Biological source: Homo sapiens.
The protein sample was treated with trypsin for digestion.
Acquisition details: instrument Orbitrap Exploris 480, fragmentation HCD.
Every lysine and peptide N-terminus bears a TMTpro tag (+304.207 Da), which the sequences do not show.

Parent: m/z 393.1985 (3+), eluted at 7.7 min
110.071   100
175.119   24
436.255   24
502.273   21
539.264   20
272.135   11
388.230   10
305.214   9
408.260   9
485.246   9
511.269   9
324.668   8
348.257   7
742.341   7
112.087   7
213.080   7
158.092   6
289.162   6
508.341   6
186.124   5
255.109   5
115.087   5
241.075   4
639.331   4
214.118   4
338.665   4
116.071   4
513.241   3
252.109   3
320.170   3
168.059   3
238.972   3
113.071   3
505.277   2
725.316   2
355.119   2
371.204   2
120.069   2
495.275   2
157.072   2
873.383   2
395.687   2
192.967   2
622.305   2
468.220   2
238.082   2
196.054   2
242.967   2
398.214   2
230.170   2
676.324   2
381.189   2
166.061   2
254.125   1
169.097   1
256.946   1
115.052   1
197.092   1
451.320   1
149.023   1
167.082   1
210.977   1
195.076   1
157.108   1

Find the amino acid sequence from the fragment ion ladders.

Neutral precursor mass: 1176.574 Da, from m/z 393.1985 at charge 3+.

y series from the C-terminal end, starting value H2O + H+ (19.018):
y1 175.119: +156.101 = R
y2 289.162: +114.043 = N
y3 388.230: +99.068 = V
y4 502.273: +114.043 = N
y5 639.331: +137.058 = H
y6 742.341: +103.010 = C
The last y ion falls 435.24 short of MH+, which corresponds to M with the terminal +304.21

b series | from N-terminus | start H+ (1.007):
b1 436.255: +435.248 = M with the terminal +304.21
b2 539.264: +103.009 = C
b3 676.324: +137.060 = H

Peptide match MCHNVNR; calc. mass 1176.582 Da.

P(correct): 0.99
Interpreted peaks:
110.071	imm. H
175.119	y1
436.255	b1
502.273	y4
539.264	b2
272.135	y2-NH3
388.230	y3
305.214	whole tag
408.260	a1
485.246	y4-NH3
511.269	a2
742.341	y6
112.087	imm. R-NH3
213.080	int(CH-CO)
158.092	y1-NH3
289.162	y2
186.124	int(NV-CO)
241.075	int(CH)
639.331	y5
214.118	int(NV)
338.665	b3^2+
252.109	int(HN)
320.170	y5^2+
725.316	y6-NH3
355.119	int(CHN)
371.204	y3-NH3
395.687	b4^2+
622.305	y5-NH3
676.324	b3
157.108	y1-H2O